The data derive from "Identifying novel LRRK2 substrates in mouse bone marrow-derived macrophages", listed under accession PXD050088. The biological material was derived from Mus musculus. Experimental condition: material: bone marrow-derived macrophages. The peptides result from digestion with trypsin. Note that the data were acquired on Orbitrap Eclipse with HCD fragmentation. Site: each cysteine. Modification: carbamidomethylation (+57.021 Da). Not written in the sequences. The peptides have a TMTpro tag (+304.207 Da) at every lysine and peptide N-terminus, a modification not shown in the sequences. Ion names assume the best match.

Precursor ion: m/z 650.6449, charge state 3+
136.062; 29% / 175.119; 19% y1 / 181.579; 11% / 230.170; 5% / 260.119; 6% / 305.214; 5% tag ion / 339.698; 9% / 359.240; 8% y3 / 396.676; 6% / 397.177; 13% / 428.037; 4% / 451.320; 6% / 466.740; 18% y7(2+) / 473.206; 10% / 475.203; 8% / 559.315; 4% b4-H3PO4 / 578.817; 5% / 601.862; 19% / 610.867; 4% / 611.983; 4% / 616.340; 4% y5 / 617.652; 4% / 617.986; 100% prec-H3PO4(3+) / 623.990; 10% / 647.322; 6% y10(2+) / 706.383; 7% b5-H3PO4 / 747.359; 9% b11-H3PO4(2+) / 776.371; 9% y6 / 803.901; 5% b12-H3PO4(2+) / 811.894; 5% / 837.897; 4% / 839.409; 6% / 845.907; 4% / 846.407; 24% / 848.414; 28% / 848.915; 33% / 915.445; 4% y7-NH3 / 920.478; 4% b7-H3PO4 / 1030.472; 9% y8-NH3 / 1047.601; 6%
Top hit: GAGS[+79.9663]FVDRCQELAR - high
Modified residues: phosphorylation on S4
Molecular formula: C72[13C]7H130N23[15N]2O28PS
Calculated mass: 1948.9151 Da
Share of listed intensity explained: 45%
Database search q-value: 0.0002
From protein: SH3KBP1-binding protein 1 (Shkbp1, Q6P7W2)
Taxon: Mus musculus
Measured neutral mass: 1948.913 Da
Residues whose order the peaks leave open: G1-S4, F5-D7, Q10-E11, L12-A13